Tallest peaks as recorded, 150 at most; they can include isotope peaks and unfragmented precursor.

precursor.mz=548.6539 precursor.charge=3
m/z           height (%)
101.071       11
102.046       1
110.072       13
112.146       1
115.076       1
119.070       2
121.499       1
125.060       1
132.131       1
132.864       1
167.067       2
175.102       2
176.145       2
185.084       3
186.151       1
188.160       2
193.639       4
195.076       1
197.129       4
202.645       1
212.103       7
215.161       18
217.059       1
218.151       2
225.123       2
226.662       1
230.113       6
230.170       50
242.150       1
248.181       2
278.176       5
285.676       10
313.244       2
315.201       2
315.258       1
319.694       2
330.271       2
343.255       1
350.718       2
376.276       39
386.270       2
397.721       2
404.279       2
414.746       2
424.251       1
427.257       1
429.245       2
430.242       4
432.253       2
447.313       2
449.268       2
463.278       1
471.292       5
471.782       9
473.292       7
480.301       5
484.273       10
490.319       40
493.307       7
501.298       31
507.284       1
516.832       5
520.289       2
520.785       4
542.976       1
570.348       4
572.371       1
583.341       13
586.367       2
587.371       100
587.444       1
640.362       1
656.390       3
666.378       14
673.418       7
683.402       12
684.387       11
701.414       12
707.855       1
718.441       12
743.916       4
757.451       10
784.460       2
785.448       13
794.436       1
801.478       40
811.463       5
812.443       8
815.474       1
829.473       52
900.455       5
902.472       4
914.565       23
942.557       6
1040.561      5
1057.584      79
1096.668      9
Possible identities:
1) [TMT6plex]-RDVTQLDPNK[TMT6plex] 0.99
Molecular formula: C65[13C]8H124N18[15N]2O22; Precursor error: -0.6 ppm; Matched intensity: 74%; Backbone bonds with an ion: 8 of 9; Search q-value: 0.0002; Species: Homo sapiens; Order taken from the database: V3-T4
Peaks accounted for:
101.07: Imm-Q
193.64: b1++
212.10: int. PN
230.11: int. TQ
230.17: cleaved tag
242.15: b2-H2O++
285.68: y3-NH3++
376.28: y1
386.27: b1
471.78: b6++
473.29: y2-NH3
484.27: b2-NH3
490.32: y2
501.30: b2
520.29: b7-H2O++
520.79: b7-NH3++
542.98: p-NH3+++
570.35: y3-NH3
572.37: a3
583.34: b3-NH3
587.37: y3
673.42: a4
683.40: b4-H2O
684.39: b4-NH3
701.41: b4
801.48: a5
811.46: b5-H2O
812.44: b5-NH3
829.47: b5
914.57: a6
942.56: b6
1040.56: b7-NH3
1057.58: b7

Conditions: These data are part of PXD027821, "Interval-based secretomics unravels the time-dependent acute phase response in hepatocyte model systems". Derived from Homo sapiens. The sample: material: secretome (cell culture supernatant). The enzyme used for digestion was trypsin. Measurements were performed with Q Exactive as the instrument.